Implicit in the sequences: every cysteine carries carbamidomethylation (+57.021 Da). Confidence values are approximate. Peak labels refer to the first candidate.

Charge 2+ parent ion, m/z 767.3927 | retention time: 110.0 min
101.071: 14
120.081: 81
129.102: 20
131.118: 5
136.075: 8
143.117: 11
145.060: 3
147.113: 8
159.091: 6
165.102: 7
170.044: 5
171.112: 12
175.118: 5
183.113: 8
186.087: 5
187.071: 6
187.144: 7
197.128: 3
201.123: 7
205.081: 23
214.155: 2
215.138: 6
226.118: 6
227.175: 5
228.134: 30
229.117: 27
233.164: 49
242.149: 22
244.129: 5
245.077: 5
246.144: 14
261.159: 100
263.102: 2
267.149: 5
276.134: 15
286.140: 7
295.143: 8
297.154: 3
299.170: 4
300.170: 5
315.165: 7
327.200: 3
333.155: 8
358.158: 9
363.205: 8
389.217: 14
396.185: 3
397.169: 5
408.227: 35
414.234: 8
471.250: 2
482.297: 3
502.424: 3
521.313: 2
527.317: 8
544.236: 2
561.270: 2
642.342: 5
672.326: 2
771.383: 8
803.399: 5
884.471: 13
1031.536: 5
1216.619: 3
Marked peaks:
205.081	y2
244.129	b2
315.165	b3
414.234	b4
527.317	b5
642.342	b6
771.383	b7
884.471	b8
1031.536	b9
1216.619	b11
187.071	y2-18
226.118	b2-18
297.154	b3-18
286.140	int(GLD)
299.170	int(QGL)
333.155	int(FQG)
358.158	int(IDE)
389.217	int(IFQ)
101.071	imm(Q)
120.081	imm(F)
What it could be:
1) DKAVIDEIFQGLDA (99%)
Formula: C68H108N16O24
Monoisotopic mass: 1532.7722 Da
Precursor error: -0.9 ppm
Matched intensity: 33%
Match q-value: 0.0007
Protein: Protein S100-A12 (S100A12, P80511)
Precursor neutral mass: 1532.771 Da

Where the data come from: Organisms in this study: Mycobacterium tuberculosis and Homo sapiens. Sample details: extract: FASP tryptic digest. Digestion enzyme: trypsin. Which instrument and fragmentation? Q Exactive and HCD.